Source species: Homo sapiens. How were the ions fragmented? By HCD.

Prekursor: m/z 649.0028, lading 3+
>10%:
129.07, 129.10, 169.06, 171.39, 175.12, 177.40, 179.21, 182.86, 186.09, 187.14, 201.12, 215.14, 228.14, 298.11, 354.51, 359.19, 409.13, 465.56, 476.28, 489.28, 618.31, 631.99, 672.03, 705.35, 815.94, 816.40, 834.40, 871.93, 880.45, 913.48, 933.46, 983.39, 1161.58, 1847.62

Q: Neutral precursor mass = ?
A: M = (m/z − 1.00728) × 3 = 1943.987 Da.

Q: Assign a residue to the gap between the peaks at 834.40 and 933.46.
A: Gap of 99.06 observed, consistent with residue mass 99.07 for valine (V).

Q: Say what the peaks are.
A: {"489.28": "y4", "618.31": "y5", "705.35": "y6", "834.40": "y7", "933.46": "y8", "1161.58": "y10", "815.94": "y14^2+", "880.45": "y15^2+", "186.09": "b2", "129.10": "y1-18", "871.93": "y15-17^2+", "169.06": "b2-17", "298.11": "b3-17"}

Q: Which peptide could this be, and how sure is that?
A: GQEEVLKEVVESEGERK
ID confidence: very high

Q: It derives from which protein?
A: SWI/SNF complex subunit SMARCC2 (SMARCC2, Q8TAQ2), residues 830 to 846.